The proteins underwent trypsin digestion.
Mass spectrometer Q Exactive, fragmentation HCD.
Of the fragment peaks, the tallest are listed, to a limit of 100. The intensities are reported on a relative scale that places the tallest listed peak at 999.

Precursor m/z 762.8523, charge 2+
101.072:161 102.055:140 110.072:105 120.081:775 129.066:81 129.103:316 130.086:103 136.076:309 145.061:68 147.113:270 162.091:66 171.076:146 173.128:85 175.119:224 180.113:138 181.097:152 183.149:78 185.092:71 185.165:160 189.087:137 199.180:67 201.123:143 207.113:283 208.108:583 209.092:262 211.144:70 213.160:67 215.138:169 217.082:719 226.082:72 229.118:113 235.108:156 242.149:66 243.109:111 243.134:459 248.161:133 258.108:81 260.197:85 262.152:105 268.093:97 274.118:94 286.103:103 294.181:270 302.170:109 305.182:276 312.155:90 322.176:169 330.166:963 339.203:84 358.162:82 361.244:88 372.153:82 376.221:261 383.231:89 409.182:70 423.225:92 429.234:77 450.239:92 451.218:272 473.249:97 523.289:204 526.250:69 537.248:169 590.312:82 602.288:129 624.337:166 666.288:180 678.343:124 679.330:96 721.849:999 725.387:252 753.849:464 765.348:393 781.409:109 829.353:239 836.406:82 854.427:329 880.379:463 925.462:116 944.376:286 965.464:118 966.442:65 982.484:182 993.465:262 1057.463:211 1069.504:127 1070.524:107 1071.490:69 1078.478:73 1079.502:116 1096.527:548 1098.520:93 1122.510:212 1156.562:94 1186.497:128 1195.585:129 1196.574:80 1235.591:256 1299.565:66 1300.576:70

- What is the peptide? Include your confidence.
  {"QPIELDYEQM(ox)SR": 0.99}

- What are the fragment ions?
  101.07 a1; 102.06 E immonium; 136.08 Y immonium; 175.12 y1; 208.11 b2-H2O; 209.09 b2-NH3; 262.15 y2; 322.18 b3-NH3; 339.20 b3; 358.16 int(ELD); 409.18 y3; 450.24 b4-H2O; 451.22 b4-NH3; 473.25 y4-CH4SO; 537.25 y4; 602.29 y5-CH4SO; 666.29 y5; 678.34 b6-H2O; 679.33 b6-NH3; 753.85 precursor-H2O^2+; 765.35 y6-CH4SO; 829.35 y6; 880.38 y7-CH4SO; 944.38 y7; 993.47 y8-CH4SO; 1057.46 y8; 1098.52 b9-H2O; 1122.51 y9-CH4SO; 1186.50 y9; 1235.59 y10-CH4SO